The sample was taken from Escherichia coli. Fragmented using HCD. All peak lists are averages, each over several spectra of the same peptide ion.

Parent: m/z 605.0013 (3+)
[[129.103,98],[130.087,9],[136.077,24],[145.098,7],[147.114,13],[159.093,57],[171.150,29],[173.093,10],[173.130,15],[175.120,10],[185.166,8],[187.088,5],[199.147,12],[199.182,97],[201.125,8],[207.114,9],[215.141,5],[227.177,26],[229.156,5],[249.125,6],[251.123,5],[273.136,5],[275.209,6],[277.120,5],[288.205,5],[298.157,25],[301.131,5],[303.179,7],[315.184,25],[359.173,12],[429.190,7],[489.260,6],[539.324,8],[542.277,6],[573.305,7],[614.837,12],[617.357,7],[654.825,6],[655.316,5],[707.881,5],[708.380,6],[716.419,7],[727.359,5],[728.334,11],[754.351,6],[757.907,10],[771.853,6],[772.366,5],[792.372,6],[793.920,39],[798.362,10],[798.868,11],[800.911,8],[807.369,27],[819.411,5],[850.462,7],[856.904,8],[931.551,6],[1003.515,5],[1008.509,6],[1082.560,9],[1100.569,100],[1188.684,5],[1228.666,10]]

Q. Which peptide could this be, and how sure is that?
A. IITAWKPSTFETYKK
Match confidence: high, 99%

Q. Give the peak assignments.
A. 129.103 [y1-H2O], 130.087 [y1-NH3], 136.077 [imm(Y)], 145.098 [internal TA-CO], 147.114 [y1], 159.093 [imm(W)], 173.093 [internal TA], 199.182 [a2], 215.141 [internal IT], 227.177 [b2], 249.125 [internal TF], 275.209 [y2], 277.120 [internal FE], 315.184 [internal WK], 359.173 [internal TAW], 539.324 [y4], 542.277 [y9-NH3^2], 614.837 [y10^2], 707.881 [y11^2], 708.380 [y11^2 isotope], 793.920 [y13^2], 850.462 [y14^2], 1003.515 [y8], 1082.560 [y9-H2O], 1100.569 [y9], 1228.666 [y10]

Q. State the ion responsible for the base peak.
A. m/z: 1100.569 | Ion: y9 | Description: the last 9 residues (PSTFETYKK), charge 1+

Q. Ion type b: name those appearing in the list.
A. b2.

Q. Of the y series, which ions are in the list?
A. y1, y2, y4, y8, y9, y10, y11, y13 and y14.

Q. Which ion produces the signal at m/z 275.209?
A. Ion y2 is the peak at m/z 275.209: the last 2 residues (KK), charge 1+.